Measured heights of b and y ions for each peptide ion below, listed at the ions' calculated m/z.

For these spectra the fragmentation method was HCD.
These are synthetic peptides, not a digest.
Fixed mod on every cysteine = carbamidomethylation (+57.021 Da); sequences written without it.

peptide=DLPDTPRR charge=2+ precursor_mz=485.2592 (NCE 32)
175.119/107 y1
229.118/42 b2
265.164/741 y4(2+)
322.677/30 y5(2+)
326.171/11 b3
371.204/999 y6(2+)
427.746/900 y7(2+)
529.320/78 y4
644.347/46 y5
741.400/184 y6
795.400/25 b7

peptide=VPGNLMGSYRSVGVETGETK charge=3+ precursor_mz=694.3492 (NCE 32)
147.113/356 y1
197.128/215 b2
248.160/512 y2
368.193/104 b4
434.225/77 y4
535.272/197 y5
631.322/174 b12(2+)
664.315/149 y6
735.365/750 y14(2+)
800.885/952 y15(2+)
820.405/200 y8
857.427/243 y16(2+)
914.449/321 y17(2+)
917.444/72 b18(2+)
919.473/78 y9
942.960/999 y18(2+)
991.486/394 y19(2+)
1006.505/107 y10

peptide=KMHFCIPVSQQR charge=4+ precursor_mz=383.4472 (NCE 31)
175.119/395 y1
259.638/26 y4(2+)
260.143/28 b2
303.178/389 y2
352.654/333 b5(2+)
397.202/82 b3
409.196/445 b6(2+)
410.204/97 b10(3+)
431.236/336 y3
457.722/162 b7(2+)
494.256/60 y8(2+)
507.257/20 b8(2+)
518.268/999 y4
544.270/34 b4
617.337/30 y5
704.301/217 b5
817.385/144 b6